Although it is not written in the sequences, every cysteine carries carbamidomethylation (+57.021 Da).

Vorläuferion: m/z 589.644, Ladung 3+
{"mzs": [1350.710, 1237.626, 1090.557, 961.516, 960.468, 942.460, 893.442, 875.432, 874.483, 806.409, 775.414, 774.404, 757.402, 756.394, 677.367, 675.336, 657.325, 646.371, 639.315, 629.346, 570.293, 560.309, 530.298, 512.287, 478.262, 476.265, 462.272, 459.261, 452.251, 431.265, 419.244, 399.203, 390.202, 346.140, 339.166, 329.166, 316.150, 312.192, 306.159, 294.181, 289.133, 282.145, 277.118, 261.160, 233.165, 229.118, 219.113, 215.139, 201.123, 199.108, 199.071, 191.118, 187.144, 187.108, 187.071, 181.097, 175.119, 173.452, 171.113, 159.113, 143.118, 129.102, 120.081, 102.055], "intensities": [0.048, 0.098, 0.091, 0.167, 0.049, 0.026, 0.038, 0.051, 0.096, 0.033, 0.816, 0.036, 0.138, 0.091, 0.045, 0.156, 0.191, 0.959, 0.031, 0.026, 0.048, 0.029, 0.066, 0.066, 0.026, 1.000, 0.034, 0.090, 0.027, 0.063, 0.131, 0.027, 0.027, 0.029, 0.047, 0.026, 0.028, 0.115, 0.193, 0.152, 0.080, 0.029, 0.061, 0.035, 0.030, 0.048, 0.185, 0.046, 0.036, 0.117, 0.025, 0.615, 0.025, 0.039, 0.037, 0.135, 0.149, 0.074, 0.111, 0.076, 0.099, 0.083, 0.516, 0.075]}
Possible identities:
#1 AFPTLFESVEGLGLMR [99%]
Molecular formula: C81H127N19O23S
Share of listed intensity explained: 88%
Cleavages seen: 12 of 15
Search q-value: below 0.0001
From protein: Acetylornithine aminotransferase (argD, A0AA86AKJ2)
Observed mass: 1765.910 Da
Residues whose order the peaks leave open: A1-F2, P3-T4, G11-L12
Peak assignments:
immonium E: 102.055
immonium F: 120.081
internal GL-CO: 143.118
internal SV-CO: 159.113
internal GL: 171.113
y1: 175.119
internal PT-H2O: 181.097
internal EG: 187.071
internal SV: 187.108
internal TL-CO: 187.144
a2: 191.118
internal PT: 199.108
internal VE-CO: 201.123
internal TL: 215.139
b2: 219.113
internal VE: 229.118
internal LF-CO: 233.165
internal LF: 261.160
internal FE: 277.118
y2-NH3: 289.133
internal PTL-H2O: 294.181
y2: 306.159
internal PTL: 312.192
internal ESV: 316.150
internal LFE: 390.202
b4-H2O: 399.203
y3: 419.244
internal FPTL: 459.261
y4: 476.265
b5-H2O: 512.287
b5: 530.298
y6-NH3: 629.346
y6: 646.371
internal PTLFES: 675.336
b6: 677.367
y7-H2O: 757.402
y7: 775.414
b7: 806.409
y8: 874.483
b8-H2O: 875.432
b8: 893.442
y9: 961.516
y10: 1090.557
y11: 1237.626
y12: 1350.710

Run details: The study covers Sulfurospirillum multivorans and Sulfurospirillum cavolei NBRC 109482. Cells lysed by bead mill; crude extract run briefly into SDS gel, band excised, reduced, alkylated, trypsin digested, ZipTip desalted; nano-LC C18 90 min gradient, Orbitrap Fusion DDA with HCD. Conditions of this sample: material: cells; extract: crude extract, short SDS gel cleanup. Proteins were cut into peptides with trypsin. Fragmentation by HCD; spectra measured on Orbitrap Fusion.